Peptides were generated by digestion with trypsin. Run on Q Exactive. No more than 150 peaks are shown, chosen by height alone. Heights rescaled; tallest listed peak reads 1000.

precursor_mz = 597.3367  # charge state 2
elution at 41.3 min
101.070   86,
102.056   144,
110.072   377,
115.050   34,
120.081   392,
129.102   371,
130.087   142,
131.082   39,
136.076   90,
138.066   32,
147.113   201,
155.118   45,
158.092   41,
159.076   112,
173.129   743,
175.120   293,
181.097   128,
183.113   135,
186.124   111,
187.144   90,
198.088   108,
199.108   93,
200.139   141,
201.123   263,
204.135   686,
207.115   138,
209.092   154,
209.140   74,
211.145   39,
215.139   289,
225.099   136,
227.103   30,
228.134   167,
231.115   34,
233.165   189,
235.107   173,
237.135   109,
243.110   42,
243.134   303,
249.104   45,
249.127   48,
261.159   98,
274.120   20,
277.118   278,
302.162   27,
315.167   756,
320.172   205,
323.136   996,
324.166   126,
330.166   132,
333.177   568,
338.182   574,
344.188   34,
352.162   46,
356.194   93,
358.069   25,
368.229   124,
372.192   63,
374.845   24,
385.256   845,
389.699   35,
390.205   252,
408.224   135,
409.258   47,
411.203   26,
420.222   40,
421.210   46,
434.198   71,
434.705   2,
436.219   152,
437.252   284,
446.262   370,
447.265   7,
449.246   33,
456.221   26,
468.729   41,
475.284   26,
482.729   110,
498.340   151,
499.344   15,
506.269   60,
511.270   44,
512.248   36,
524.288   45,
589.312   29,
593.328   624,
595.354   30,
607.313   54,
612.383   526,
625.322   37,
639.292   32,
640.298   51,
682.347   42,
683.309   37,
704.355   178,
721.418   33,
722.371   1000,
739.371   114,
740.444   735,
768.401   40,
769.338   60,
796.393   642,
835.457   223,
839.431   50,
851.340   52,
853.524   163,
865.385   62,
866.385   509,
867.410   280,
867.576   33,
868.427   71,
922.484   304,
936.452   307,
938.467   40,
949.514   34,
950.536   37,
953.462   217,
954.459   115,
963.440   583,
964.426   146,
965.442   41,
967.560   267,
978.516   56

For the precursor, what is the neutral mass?
The calculation (m/z − 1.00728) × 2 returns 1192.659 Da.

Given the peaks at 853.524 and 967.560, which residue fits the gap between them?
gap=114.036; residue=asparagine (N); residue mass=114.043

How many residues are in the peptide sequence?
The peptide has 10 residues.

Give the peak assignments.
175.12 is y1, 385.26 is y3, 498.34 is y4, 612.38 is y5, 740.44 is y6, 853.52 is y7, 967.56 is y8, 227.10 is b2, 158.09 is y1-NH3, 368.23 is y3-NH3, 595.35 is y5-NH3, 950.54 is y8-NH3, 209.09 is b2-H2O, 323.14 is b3-H2O, 436.22 is b4-H2O, 102.06 is a1, 199.11 is a2, 356.19 is internal-NLQ, 101.07 is Q immonium, 499.34 is y4 13C

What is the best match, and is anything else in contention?
EPNLQNIPIR
Probability: 99%
Likely also present: ISHVSTGGGASLEFIEGK (3+), giving 147.11 is y1, 201.12 is b2, 204.14 is y2, 333.18 is y3, 338.18 is b3, 437.25 is b4, 446.26 is y4, 593.33 is y5, 722.37 is y6, 739.37 is b8, 796.39 is b9, 835.46 is y7, 922.48 is y8, 954.46 is b11